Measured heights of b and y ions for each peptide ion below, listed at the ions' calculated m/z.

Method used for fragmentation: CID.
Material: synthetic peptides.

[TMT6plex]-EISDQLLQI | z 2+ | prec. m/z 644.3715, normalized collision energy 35
260.160 (285)[y2+] 373.245 (82)[y3+] 472.297 (61)[b2+]
486.329 (41)[y4+] 559.329 (41)[b3+] 614.387 (20)[y5+]
674.356 (20)[b4+] 802.414 (204)[b5+] 816.446 (20)[y7+]
915.498 (734)[b6+] 1028.583 (999)[b7+]

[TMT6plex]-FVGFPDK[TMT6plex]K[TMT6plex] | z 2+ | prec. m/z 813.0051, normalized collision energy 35
376.276 (60)[y1+] 377.239 (230)[b1+] 473.310 (80)[y4++]
476.307 (200)[b2+] 533.328 (190)[b3+] 546.845 (30)[y5++]
575.355 (100)[y6++] 625.371 (180)[b7++] 680.397 (380)[b4+]
733.534 (999)[y2+] 848.561 (30)[y3+] 892.477 (679)[b6+]
945.613 (529)[y4+] 1092.682 (100)[y5+] 1149.703 (360)[y6+]
1248.772 (190)[y7+] 1249.734 (110)[b7+]

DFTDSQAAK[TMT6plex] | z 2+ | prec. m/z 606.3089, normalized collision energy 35
263.103 (60)[b2+] 323.708 (10)[y4++] 364.150 (70)[b3+]
367.224 (40)[y5++] 376.276 (759)[y1+] 424.737 (10)[y6++]
447.313 (999)[y2+] 475.261 (290)[y7++] 479.177 (90)[b4+]
518.350 (749)[y3+] 548.795 (80)[y8++] 566.209 (180)[b5+]
646.409 (190)[y4+] 694.268 (230)[b6+] 733.441 (170)[y5+]
765.305 (509)[b7+] 836.342 (330)[b8+] 848.468 (100)[y6+]
949.515 (30)[y7+]

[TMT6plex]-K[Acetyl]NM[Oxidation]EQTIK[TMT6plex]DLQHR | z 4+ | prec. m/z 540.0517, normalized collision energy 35
175.119 (30)[y1+] 257.663 (70)[b2++] 277.164 (160)[y4++]
312.178 (70)[y2+] 331.181 (440)[b3++] 334.677 (20)[y5++]
342.540 (20)[y6+++] 380.235 (40)[y7+++] 395.702 (519)[b4++]
400.276 (80)[b1+] 413.917 (90)[y8+++] 440.236 (160)[y3+]
456.603 (90)[y9+++] 459.731 (180)[b5++] 497.286 (40)[b8+++]
499.618 (50)[y10+++] 510.255 (310)[b6++] 513.306 (549)[y6++]
514.319 (370)[b2+] 548.629 (60)[y11+++] 553.320 (100)[y4+]
569.848 (410)[y7++] 573.323 (20)[b10+++] 586.644 (60)[y12+++]
620.372 (999)[y8++] 661.354 (250)[b3+] 668.347 (150)[y5+]
684.401 (919)[y9++] 745.426 (40)[b8++] 748.923 (180)[y10++]
790.397 (140)[b4+] 802.940 (260)[b9++] 859.482 (20)[b10++]
918.455 (30)[b5+] 923.511 (40)[b11++] 1019.503 (20)[b6+]

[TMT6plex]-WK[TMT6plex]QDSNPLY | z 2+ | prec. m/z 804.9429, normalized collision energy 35
392.218 (60)[y3+] 416.250 (20)[b1+] 508.800 (719)[b4++]
552.316 (60)[b5++] 609.338 (999)[b6++] 657.864 (679)[b7++]
714.406 (999)[b8++] 773.507 (50)[b2+] 901.566 (20)[b3+]
1016.593 (130)[b4+] 1103.625 (40)[b5+] 1193.636 (50)[y8+]
1217.668 (280)[b6+]

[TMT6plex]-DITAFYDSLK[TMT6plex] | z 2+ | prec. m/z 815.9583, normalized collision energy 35
345.197 (230)[b1+] 376.276 (230)[y1+] 458.281 (170)[b2+]
489.360 (70)[y2+] 559.329 (170)[b3+] 576.392 (999)[y3+]
630.366 (230)[b4+] 691.419 (160)[y4+] 777.434 (280)[b5+]
854.482 (240)[y5+] 940.498 (120)[b6+] 1001.551 (260)[y6+]
1055.525 (909)[b7+] 1072.588 (210)[y7+] 1142.557 (90)[b8+]
1173.635 (310)[y8+] 1255.641 (70)[b9+] 1286.719 (160)[y9+]

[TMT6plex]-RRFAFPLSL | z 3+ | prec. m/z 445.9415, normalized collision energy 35
132.102 (30)[y1+] 219.134 (130)[y2+] 380.743 (10)[b4++]
429.271 (10)[y4+] 454.277 (70)[b5++] 502.803 (40)[b6++]
559.345 (999)[b7++] 602.861 (579)[b8++]

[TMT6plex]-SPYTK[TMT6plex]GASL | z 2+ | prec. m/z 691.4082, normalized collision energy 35
290.171 (10)[y3+] 317.202 (390)[b1+] 414.255 (10)[b2+]
518.316 (300)[b5++] 533.311 (170)[y8++] 546.826 (200)[b6++]
577.318 (90)[b3+] 582.345 (779)[b7++] 625.861 (629)[b8++]
678.366 (50)[b4+] 704.450 (110)[y5+] 805.498 (130)[y6+]
968.561 (50)[y7+] 1065.614 (999)[y8+]

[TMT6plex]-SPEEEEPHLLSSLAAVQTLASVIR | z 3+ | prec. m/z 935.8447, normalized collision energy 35
288.203 (29)[y2+] 317.202 (29)[b1+] 387.271 (29)[y3+]
414.255 (29)[b2+] 444.269 (44)[y8++] 474.303 (220)[y4+]
493.803 (29)[y9++] 529.322 (59)[y10++] 543.298 (118)[b3+]
545.341 (206)[y5+] 564.840 (44)[y11++] 582.772 (632)[b8++]
621.382 (44)[y12++] 639.314 (514)[b9++] 658.425 (220)[y6+]
664.898 (44)[y13++] 672.340 (162)[b4+] 695.856 (676)[b10++]
708.414 (88)[y14++] 739.372 (353)[b11++] 759.472 (367)[y7+]
764.956 (220)[y15++] 782.888 (220)[b12++] 801.383 (309)[b5+]
821.499 (250)[y16++] 839.430 (309)[b13++] 874.949 (778)[b14++]
887.531 (646)[y8+] 910.467 (999)[b15++] 960.002 (220)[b16++]
986.599 (500)[y9+] 1003.076 (59)[y19++] 1024.031 (206)[b17++]
1027.478 (73)[b7+] 1057.636 (690)[y10+] 1067.597 (59)[y20++]
1074.555 (264)[b18++] 1128.674 (705)[y11+] 1131.097 (176)[b19++]
1132.118 (279)[y21++] 1164.537 (88)[b8+] 1166.615 (573)[b20++]
1196.640 (44)[y22++] 1210.131 (73)[b21++] 1241.758 (176)[y12+]
1245.166 (59)[y23++] 1259.666 (132)[b22++] 1277.621 (59)[b9+]
1316.208 (132)[b23++] 1328.790 (176)[y13+] 1390.705 (29)[b10+]
1415.822 (235)[y14+] 1477.737 (44)[b11+] 1528.906 (191)[y15+]
1564.769 (15)[b12+] 1641.990 (59)[y16+]